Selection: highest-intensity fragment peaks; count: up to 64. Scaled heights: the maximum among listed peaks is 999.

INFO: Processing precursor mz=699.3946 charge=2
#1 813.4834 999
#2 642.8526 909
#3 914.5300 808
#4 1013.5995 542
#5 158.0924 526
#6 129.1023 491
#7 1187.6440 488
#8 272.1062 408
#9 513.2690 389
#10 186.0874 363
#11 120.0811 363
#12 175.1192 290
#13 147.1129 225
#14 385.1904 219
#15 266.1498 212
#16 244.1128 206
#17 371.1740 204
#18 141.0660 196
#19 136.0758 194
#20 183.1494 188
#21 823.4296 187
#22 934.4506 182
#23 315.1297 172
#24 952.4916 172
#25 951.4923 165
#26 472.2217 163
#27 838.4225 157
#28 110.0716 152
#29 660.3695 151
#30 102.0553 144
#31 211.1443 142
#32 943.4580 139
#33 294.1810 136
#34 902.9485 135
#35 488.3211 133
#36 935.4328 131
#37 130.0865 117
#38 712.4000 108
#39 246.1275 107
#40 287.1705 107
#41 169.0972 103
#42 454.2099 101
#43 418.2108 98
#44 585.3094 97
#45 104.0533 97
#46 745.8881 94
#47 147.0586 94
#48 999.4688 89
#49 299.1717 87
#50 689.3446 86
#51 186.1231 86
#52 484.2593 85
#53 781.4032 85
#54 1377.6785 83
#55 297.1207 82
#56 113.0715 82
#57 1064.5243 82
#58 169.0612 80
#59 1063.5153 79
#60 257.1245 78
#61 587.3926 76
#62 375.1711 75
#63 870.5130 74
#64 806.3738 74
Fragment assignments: y7 (813.4834) | y11(2+) (642.8526) | y8 (914.5300) | y9 (1013.5995) | y1-NH3 (158.0924) | y10 (1187.6440) | int. PC(+71.04) (272.1062) | y1 (175.1192) | b3 (385.1904) | int. PC(+71.04)-CO (244.1128) | int. PC(+71.04)V (371.1740) | a2 (183.1494) | int. PC(+71.04)VT (472.2217) | imm E (102.0553) | b2 (211.1443) | b5 (585.3094) | b4 (484.2593) | y5 (587.3926) | int. C(+71.04)VT (375.1711)
Assignment: IPC(+71.04)VTPETVVIR, high, 90%
Formula: C62H108N16O18S; Monoisotopic mass: 1396.7748 Da; Precursor mass error: -0.1 ppm; Intensity explained: 50%; Bonds covered: 7 of 11; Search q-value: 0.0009; Species: Mus musculus; Residues the ladder does not order: P6-E7, T8-I11

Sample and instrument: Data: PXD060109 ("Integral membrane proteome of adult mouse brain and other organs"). The sample was sourced from Mus musculus. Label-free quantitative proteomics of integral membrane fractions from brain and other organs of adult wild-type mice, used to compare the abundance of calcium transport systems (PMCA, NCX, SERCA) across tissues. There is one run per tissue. Sample details: genotype: wild type; material: heart; extract: integral membrane fraction (carbonate-extracted); time: adult. Digestion enzyme: trypsin.